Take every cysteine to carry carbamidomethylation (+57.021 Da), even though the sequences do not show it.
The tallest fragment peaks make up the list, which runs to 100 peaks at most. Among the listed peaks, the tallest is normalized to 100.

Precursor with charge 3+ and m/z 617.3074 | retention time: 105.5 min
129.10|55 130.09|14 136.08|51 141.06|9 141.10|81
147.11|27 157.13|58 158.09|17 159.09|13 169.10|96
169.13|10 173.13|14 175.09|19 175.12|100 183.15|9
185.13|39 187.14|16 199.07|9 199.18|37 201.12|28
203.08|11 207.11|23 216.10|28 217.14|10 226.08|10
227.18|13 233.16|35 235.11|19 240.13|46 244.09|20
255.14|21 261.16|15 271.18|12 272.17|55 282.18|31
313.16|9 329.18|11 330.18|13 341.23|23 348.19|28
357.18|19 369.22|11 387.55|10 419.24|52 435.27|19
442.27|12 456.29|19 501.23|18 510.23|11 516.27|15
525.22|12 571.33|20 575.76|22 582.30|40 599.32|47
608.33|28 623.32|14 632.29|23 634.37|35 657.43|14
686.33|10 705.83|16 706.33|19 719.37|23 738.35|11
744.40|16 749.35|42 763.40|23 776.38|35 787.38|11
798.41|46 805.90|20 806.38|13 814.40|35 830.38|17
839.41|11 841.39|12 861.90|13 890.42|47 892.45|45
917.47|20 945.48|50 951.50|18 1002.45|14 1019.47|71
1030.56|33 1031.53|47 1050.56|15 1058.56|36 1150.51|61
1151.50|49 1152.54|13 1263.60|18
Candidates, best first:
#1 APALSFLMENGHYFPR - confident
Chemical formula: C86H124N22O22S | Calculated monoisotopic mass: 1848.8981 Da | Explained intensity: 43% | Bonds covered: 14 of 15 | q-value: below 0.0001 | Protein match: Alkaline phosphatase family protein (BATR1942_04415, A0ABM5LVE3) | Residues: 66-81 | Species: Bacillus atrophaeus | Precursor neutral mass: 1848.900 Da | Order not fixed by the main ion series: A1-P2
Marked peaks: 175.12 y1; 169.10 b2; 141.10 a2; 1019.47 y8; 1150.51 y9; 272.17 y2; 419.24 y3; 136.08 Y immonium; 890.42 y7; 240.13 b3; 749.35 y12(2+); 582.30 y4; 776.38 y6; 282.18 int(PAL); 348.19 int(LSF); 632.29 y10(2+); 719.37 y5; 575.76 y9(2+); 255.14 y2-NH3; 805.90 y13(2+); 706.33 y11(2+) 13C; 1263.60 y10; 501.23 y8-H2O(2+); 158.09 y1-NH3; 705.83 y11(2+); 1002.45 y8-NH3; 330.18 int(LSF-H2O); 510.23 y8(2+)
Probable co-eluting peptide: NELITNLVNTLSTCKK [z=3] - 147.11 y1; 244.09 b2; 357.18 b3; 623.32 y5; 951.50 y8; 1050.56 y9

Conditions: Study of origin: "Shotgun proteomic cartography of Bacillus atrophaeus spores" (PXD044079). Material from Bacillus atrophaeus ATCC 9372 was analysed. Sample details: strain: ATCC 9372; material: spores; extract: SDS-PAGE single band, trypsin digest. Enzyme: trypsin. Spectra from Q Exactive HF.